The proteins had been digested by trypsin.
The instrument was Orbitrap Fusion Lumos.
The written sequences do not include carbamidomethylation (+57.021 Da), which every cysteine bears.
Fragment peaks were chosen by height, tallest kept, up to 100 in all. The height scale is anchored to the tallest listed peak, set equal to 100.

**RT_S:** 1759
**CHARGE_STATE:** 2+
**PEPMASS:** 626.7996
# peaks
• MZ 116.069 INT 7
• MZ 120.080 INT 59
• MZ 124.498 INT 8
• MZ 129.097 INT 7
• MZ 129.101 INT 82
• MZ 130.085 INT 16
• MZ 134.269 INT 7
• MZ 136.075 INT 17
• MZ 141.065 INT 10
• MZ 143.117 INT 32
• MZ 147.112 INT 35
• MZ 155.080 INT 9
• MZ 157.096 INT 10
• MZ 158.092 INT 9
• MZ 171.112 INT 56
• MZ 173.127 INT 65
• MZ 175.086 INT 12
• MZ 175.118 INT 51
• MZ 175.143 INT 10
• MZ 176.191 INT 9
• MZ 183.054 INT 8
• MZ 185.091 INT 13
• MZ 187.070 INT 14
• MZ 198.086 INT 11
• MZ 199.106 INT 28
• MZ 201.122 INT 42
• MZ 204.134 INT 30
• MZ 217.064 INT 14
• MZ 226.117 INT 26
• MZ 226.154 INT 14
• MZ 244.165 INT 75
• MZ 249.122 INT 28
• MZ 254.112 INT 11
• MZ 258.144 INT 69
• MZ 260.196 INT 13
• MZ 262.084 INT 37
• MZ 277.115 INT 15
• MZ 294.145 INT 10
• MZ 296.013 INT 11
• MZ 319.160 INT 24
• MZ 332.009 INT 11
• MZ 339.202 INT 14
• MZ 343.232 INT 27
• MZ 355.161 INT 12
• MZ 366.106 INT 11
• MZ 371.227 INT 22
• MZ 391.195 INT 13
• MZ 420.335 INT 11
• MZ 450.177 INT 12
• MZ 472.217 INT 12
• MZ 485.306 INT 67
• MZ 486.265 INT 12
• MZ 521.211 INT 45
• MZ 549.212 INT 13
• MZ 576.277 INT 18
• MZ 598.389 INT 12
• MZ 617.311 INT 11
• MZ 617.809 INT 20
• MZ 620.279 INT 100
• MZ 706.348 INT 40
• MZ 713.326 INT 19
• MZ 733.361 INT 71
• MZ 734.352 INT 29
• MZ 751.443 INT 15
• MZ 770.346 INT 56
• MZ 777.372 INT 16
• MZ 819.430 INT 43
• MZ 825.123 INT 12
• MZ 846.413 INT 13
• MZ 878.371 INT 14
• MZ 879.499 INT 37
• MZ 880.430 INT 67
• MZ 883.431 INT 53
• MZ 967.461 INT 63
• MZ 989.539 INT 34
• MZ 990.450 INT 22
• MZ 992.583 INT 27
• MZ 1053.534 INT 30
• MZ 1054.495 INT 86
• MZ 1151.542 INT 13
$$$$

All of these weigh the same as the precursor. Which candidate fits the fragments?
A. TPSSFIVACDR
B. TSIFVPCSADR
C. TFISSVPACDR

TPSSFIVACDR (A). Matched ions (b and y): 11 for A, 3 for B and 6 for C.

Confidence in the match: near certain
Annotation: y(5) at 620.28; y(9) at 1054.50; y(6) at 733.36; a(3) at 258.14; y(7) at 880.43; y(8) at 967.46; immonium F at 120.08; a(2) at 171.11; y(1) at 175.12; y(4) at 521.21; b(2) at 199.11; y(10)++ at 576.28; y(10) at 1151.54; y(3) at 450.18; b(4)-H2O at 355.16; y(1)-NH3 at 158.09